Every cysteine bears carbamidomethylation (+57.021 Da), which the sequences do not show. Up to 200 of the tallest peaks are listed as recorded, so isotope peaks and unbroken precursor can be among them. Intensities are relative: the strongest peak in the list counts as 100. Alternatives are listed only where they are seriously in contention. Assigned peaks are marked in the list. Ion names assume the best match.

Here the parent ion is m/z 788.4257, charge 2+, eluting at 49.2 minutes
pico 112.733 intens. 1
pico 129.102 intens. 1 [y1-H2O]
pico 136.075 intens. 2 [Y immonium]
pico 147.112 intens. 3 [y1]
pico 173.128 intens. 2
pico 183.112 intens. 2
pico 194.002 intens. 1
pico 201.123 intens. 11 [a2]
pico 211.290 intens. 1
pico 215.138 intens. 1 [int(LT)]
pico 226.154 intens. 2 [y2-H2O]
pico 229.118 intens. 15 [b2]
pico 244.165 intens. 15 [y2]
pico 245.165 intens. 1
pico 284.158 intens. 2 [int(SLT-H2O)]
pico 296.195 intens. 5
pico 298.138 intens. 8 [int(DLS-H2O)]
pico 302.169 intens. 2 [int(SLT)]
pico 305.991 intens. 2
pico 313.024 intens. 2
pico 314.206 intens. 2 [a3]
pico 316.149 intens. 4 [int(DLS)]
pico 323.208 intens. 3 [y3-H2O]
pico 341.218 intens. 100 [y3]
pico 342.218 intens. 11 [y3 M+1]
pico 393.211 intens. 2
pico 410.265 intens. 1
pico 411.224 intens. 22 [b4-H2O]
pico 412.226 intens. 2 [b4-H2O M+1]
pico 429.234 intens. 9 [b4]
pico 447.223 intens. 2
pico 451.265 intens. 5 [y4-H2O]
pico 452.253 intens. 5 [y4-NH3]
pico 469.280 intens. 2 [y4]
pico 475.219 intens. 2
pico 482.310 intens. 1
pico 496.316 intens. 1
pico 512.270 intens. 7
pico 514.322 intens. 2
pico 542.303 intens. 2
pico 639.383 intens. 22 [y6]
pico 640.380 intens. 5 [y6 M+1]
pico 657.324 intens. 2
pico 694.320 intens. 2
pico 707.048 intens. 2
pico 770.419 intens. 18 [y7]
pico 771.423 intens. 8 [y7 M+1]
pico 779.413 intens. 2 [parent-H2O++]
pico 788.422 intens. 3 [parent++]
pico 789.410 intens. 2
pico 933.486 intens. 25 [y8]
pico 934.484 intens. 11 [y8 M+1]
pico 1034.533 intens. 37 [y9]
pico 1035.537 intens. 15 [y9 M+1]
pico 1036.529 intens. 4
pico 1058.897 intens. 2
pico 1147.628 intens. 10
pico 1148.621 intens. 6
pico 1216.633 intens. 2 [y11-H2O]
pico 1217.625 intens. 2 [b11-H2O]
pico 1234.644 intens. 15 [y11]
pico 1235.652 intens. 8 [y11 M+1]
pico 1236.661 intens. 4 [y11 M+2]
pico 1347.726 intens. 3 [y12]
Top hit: LDLSLTYMGLQPPK
Match confidence: very strong
Modified residues: none; Monoisotopic mass: 1574.8378 Da; Explained intensity: 86%; Backbone bonds with an ion: 11 of 13; Protein match: Cilia- and flagella-associated protein 119 (CFAP119, A1A4V9); Residues: 222-235; Stretches of unproven order: L1-D2, G9-L10

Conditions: Species sampled: Homo sapiens. Digest: trypsin. Spectra were acquired by HCD fragmentation.